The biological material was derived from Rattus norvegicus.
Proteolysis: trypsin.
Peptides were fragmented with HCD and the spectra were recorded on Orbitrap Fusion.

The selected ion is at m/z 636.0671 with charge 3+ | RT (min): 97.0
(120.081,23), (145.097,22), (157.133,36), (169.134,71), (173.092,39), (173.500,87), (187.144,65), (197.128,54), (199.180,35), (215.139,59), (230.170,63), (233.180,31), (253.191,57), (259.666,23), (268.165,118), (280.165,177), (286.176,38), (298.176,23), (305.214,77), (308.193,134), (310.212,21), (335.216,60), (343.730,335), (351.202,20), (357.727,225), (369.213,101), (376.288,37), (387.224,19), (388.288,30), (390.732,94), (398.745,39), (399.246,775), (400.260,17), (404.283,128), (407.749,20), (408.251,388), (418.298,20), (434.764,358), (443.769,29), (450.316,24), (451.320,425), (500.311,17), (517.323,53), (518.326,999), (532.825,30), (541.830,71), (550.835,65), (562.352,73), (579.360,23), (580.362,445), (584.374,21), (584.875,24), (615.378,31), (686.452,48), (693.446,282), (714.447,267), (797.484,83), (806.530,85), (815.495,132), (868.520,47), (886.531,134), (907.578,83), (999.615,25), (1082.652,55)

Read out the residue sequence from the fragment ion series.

The precursor sits at m/z 636.0671 with charge 3+, so the neutral mass is 1905.179 Da.

Reading the y ions from the C-terminus, with water plus a proton (19.018) as the start:
y1 451.320: +432.302 = K(+304.21)
y2 580.362: +129.042 = E
y3 693.446: +113.084 = L/I
y4 806.530: +113.084 = L/I
y5 907.578: +101.048 = T
Delta mass, final y ion to intact peptide (MH+): 998.61 = an unassigned stretch

b series from the N-terminal end, starting value H+ (1.007):
b1 404.283: +403.276 = V with the terminal +304.21
b2 518.326: +114.043 = N
b3 615.378: +97.052 = P
b4 714.447: +99.069 = V
b5 815.495: +101.048 = T
b6 886.531: +71.036 = A
b7 999.615: +113.084 = L/I

Sequence matched: [TMTpro]-VNPVTALTLLEK[TMTpro] (theoretical mass 1905.180 Da). The steps do not tell L from I, so the letters chosen there are not shown by the ladders.

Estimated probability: 99%
Peak assignments: [(145.097, "int TA-CO"), (169.134, "int PV-CO"), (173.092, "int TA"), (187.144, "int LT-CO"), (197.128, "int PV"), (215.139, "int LT"), (268.165, "int TAL-H2O"), (280.165, "int PVT-H2O"), (286.176, "int TAL"), (298.176, "int PVT"), (305.214, "tag ion"), (369.213, "int PVTA"), (376.288, "a1"), (387.224, "int TALT"), (404.283, "b1"), (451.320, "y1"), (500.311, "b2-H2O"), (518.326, "b2"), (562.352, "y2-H2O"), (580.362, "y2"), (615.378, "b3"), (686.452, "a4"), (693.446, "y3"), (714.447, "b4"), (797.484, "b5-H2O"), (806.530, "y4"), (815.495, "b5"), (868.520, "b6-H2O"), (886.531, "b6"), (907.578, "y5"), (999.615, "b7"), (1082.652, "b8-H2O")]